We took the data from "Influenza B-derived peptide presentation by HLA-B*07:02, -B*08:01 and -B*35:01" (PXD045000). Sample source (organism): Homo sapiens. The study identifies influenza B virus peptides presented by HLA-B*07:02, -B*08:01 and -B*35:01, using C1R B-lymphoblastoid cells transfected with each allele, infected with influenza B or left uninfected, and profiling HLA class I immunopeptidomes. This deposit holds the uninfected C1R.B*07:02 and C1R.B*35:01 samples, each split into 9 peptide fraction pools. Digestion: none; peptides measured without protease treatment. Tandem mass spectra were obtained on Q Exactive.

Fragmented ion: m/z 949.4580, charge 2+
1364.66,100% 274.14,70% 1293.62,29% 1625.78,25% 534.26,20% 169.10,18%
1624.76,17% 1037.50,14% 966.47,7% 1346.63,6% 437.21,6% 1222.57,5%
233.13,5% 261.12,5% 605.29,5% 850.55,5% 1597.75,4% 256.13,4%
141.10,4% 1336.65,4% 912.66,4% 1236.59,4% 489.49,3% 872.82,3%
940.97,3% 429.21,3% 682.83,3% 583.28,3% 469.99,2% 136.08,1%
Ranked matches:
#1 GPPAYHETLAGGAAAPYPAS 0.90
Elemental formula: C86H124N22O27 | Calculated mass: 1896.9006 Da | Precursor error: +0.4 ppm | Intensity explained: 84% | Backbone bonds with an ion: 7 of 19 | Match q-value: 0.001 | Source protein: Protein shisa-5 (SHISA5, Q8N114) | Protein's organism: Homo sapiens | Measured neutral mass: 1896.901 Da
Explained peaks:
Y immonium 136.08
int PA-CO 141.10
int PA 169.10
int PY-CO 233.13
y3-H2O 256.13
int PY 261.12
y3 274.14
int PPAY 429.21
y4 437.21
y5 534.26
y6 605.29
b15²⁺ 682.83
b9 966.47
b10 1037.50
b13 1222.57
b14 1293.62
b15-H2O 1346.63
b15 1364.66
b17 1624.76